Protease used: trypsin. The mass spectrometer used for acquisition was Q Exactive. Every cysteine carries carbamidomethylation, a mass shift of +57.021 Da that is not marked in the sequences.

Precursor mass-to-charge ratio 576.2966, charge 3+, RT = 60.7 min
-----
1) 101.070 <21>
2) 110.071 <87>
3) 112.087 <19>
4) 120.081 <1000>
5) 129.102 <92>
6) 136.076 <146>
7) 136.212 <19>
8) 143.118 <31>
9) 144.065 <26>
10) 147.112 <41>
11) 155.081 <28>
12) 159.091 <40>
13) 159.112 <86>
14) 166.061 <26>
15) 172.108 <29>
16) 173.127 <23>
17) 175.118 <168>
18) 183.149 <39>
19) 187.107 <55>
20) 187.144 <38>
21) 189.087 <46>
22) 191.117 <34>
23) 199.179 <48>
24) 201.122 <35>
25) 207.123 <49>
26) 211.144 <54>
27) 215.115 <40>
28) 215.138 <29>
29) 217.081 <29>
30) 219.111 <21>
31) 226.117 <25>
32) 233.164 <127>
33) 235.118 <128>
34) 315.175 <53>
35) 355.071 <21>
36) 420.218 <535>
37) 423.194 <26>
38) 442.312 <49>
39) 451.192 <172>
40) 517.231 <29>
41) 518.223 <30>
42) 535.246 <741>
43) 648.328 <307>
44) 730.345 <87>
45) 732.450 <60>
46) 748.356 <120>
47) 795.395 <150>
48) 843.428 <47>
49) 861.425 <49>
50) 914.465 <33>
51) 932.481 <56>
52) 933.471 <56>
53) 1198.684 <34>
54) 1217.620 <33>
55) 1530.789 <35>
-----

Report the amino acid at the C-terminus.
It is arginine (R).

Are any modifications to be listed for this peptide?
Negative.

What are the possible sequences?
DTPHPLSIAFIDSTGR (prob. 99%)

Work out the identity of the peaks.
| m/z | ion |
|---|---|
| 175.118 | y1 |
| 420.218 | y4 |
| 535.246 | y5 |
| 648.328 | y6 |
| 795.395 | y7 |
| 217.081 | b2 |
| 451.192 | b4 |
| 748.356 | b7 |
| 932.481 | b9 |
| 215.115 | y2-NH3 |
| 315.175 | y3-H2O |
| 517.231 | y5-H2O |
| 518.223 | y5-NH3 |
| 730.345 | b7-H2O |
| 843.428 | b8-H2O |
| 914.465 | b9-H2O |
| 189.087 | a2 |
| 423.194 | a4 |
| 173.127 | internal-LS-CO |
| 183.149 | internal-PL-CO |
| 191.117 | internal-AF-CO |
| 201.122 | internal-LS |
| 207.123 | internal-PH-CO |
| 211.144 | internal-PL |
| 219.111 | internal-AF |
| 235.118 | internal-PH |
| 110.071 | H immonium |
| 112.087 | R-NH3 immonium |
| 120.081 | F immonium |

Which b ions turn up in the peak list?
b2, b4, b7 and b9.

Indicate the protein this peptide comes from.
DUF192 domain-containing protein (HMPREF9195_01481, A0AA87TES9, Treponema medium), residues 98 to 113.

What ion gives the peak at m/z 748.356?
It is b7 at m/z 748.356: the first 7 residues (DTPHPLS), charge 1+.

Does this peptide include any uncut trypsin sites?
No site was missed.